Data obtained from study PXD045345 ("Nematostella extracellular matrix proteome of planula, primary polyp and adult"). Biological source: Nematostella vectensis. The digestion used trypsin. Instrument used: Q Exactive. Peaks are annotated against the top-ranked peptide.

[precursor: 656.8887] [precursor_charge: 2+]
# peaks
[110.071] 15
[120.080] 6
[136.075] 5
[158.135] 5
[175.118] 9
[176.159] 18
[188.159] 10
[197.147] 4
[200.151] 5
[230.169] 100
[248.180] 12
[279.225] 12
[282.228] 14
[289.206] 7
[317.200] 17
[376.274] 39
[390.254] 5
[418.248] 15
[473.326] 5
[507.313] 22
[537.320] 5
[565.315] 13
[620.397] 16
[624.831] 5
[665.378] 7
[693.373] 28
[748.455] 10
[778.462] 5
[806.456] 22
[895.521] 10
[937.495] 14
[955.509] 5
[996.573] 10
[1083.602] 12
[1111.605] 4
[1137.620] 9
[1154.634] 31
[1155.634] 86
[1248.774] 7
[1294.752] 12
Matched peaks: {"120.080": "imm(F)", "230.169": "tag ion", "289.206": "a1", "317.200": "b1", "376.274": "y1", "390.254": "a2", "418.248": "b2", "507.313": "y2", "537.320": "a3", "565.315": "b3", "620.397": "y3", "665.378": "a4", "693.373": "b4", "748.455": "y4", "778.462": "a5", "806.456": "b5", "895.521": "y5", "937.495": "b6", "996.573": "y6"}
Shortlist:
1. [TMT6plex]-STFQLMK[TMT6plex]: 99%
Modifications: a TMT 6/10/11-plex tag on the N-terminus and a TMT 6/10/11-plex tag on K7 | Share of listed intensity explained: 55% | Cleavages seen: 6 of 6 | Precursor neutral mass: 1311.763 Da